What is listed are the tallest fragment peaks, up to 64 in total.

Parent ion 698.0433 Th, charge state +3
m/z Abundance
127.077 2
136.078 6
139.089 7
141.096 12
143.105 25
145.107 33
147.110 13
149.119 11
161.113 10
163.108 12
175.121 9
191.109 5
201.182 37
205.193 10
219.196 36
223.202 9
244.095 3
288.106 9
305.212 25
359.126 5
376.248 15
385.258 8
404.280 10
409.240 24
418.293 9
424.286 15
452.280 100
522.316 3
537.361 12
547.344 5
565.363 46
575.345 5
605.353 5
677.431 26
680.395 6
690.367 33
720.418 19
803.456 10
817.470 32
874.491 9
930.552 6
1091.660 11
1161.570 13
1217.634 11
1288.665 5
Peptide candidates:
  (itraq8)-AAQDIAN(deam)GDLPPTHPIR as its M+1 isotope (prob. 90%)
PTMs: an iTRAQ 8-plex tag on the N-terminus and deamidation on N7 | Chemical formula: C84[13C]7H147N26[15N]O29 | Bond coverage: 11 of 16 | From protein: 14-3-3 domain-containing protein (LLUT_LOCUS16600, A0AAV1X1J5) | Location: 161-177 | Measured neutral mass: 2091.108 Da (M+1 peak)
Fragment ions: 175.121 y1 | 385.258 y3 | 522.316 y4 | 720.418 y6 | 817.470 y7 | 409.240 y7^2 | 930.552 y8 | 1217.634 y11 | 1288.665 y12 | 376.248 b1 | 575.345 b3 | 690.367 b4 | 803.456 b5 | 874.491 b6 | 1161.570 b9 | 605.353 y5-H2O | 547.344 a3 | 244.095 internal AN(deam)G | 305.212 tag ion

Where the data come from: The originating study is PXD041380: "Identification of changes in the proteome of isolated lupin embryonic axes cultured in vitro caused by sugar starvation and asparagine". Organisms in this study: Lupinus albus and Lupinus mutabilis. The sample: material: embryonic axes; time: 96 h in vitro culture; medium: Heller medium. The sample was digested using trypsin. Spectra from Q Exactive.